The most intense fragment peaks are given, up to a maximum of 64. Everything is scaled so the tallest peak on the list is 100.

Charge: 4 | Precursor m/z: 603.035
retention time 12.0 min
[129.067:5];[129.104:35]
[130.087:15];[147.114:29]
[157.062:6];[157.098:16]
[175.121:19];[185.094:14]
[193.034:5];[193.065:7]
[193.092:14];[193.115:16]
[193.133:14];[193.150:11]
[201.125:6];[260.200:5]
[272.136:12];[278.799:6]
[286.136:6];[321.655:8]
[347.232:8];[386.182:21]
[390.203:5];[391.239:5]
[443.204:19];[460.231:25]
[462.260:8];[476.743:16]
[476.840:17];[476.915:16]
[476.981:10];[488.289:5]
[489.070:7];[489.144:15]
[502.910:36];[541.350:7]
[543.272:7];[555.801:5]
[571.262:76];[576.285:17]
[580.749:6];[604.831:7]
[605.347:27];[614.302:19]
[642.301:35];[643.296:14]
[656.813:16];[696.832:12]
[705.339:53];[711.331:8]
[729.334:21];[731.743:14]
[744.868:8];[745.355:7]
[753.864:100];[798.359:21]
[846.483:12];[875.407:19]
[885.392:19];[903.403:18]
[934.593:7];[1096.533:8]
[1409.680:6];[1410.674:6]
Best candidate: RNDGQASSSPPSESM[Dioxidation]GQAKDSIK [0.90]
Modified residues: dioxidation on M15
Formula: C94H157N31O41S
Calculated mass: 2408.0874 Da
Intensity explained: 67%
Bonds covered: 14 of 22
From protein: Protein SLX4IP (SLX4IP, Q5VYV7)
Position in protein: 205-227
Species: Homo sapiens
Order not fixed by the main ion series: R1-D3, S12-E13, S14-M15, G16-K19
Annotation: 753.864 y14++, 571.262 b5+, 705.339 y13++, 502.910 y14+++, 129.104 y1-H2O+, 642.301 b6+, 147.114 y1+, 386.182 b3+, 798.359 b8-H2O+, 729.334 b7+, 443.204 b4+, 875.407 y17-H2O++, 614.302 a6+, 885.392 b9-H2O+, 903.403 b9+, 656.813 y12++, 157.098 internal SP-CO, 130.087 y1-NH3+, 185.094 internal SP, 846.483 y8+, 696.832 y13-NH3++, 321.655 b6++, 462.260 y4+, 711.331 b7-H2O+, 347.232 y3+, 744.868 y14-H2O++, 1096.533 y10+, 745.355 y14-NH3++, 543.272 a5+, 286.136 b5++, 201.125 internal SI, 1410.674 y13+ 13C, 1409.680 y13+, 260.200 y2+

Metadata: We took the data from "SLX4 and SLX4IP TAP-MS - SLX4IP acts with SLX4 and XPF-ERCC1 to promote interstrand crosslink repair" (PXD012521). Organism of origin: Homo sapiens. Sample details: strain: HEK293T; material: cells; genotype: stable expression of C-terminal SFB-tagged SLX4IP; treatment: mitomycin C; dose: 100 ng/ml; time: 24 h; extract: tandem affinity purification (streptavidin and S-protein beads). Proteins were proteolysed with trypsin. Instrument: Q Exactive; fragmentation: HCD.